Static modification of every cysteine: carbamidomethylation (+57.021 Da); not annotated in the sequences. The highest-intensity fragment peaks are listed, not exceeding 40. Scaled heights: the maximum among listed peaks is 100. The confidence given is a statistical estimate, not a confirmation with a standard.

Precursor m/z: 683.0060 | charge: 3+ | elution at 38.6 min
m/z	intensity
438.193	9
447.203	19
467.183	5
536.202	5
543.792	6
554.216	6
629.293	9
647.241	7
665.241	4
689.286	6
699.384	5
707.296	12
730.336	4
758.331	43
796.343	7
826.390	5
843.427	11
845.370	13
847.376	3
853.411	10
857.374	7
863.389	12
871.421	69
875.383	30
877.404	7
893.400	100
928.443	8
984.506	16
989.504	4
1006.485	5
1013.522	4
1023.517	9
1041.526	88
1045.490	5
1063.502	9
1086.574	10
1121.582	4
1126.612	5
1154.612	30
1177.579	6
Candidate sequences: unassigned
Measured neutral mass: 2045.996 Da

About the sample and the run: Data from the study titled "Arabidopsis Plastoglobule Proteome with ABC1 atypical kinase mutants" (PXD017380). Species of origin: Arabidopsis thaliana. Protease: trypsin. MS instrument: Q Exactive.